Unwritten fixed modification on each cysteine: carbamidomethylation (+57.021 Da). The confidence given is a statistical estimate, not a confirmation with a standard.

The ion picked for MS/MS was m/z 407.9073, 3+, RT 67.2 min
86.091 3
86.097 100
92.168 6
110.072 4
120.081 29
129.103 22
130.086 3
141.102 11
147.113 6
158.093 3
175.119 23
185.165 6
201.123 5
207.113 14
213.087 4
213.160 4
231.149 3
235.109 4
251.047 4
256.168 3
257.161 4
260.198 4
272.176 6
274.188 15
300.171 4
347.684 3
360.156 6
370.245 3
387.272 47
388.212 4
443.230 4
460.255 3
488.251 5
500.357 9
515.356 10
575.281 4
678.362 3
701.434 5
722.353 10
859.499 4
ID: SFKPDFILVR (99%)
Error: +6.8 ppm
Bond coverage: 8 of 9
From protein: Synapsin-3 (Syn3, Q8JZP2)
Protein positions: 155-164
Species: Mus musculus
Annotated peaks:
175.119 → y1
274.188 → y2
387.272 → y3
500.357 → y4
859.499 → y7
235.109 → b2
460.255 → b4
575.281 → b5
722.353 → b6
158.093 → y1-NH3
257.161 → y2-NH3
370.245 → y3-NH3
443.230 → b4-NH3
207.113 → a2
185.165 → internal-LV-CO
213.087 → internal-PD
213.160 → internal-LV
360.156 → internal-PDF
488.251 → internal-FKPD
86.097 → imm L/I
120.081 → imm F

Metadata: organism=Mus musculus. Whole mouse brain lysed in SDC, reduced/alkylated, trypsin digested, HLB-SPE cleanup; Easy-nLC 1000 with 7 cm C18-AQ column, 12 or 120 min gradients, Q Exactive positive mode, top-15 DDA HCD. Recorded for this sample: material: brain tryptic digest; dose: 100 ng peptide injected. Peptides were generated by digestion with trypsin. The measurements used Q Exactive as the mass spectrometer and HCD for fragmentation.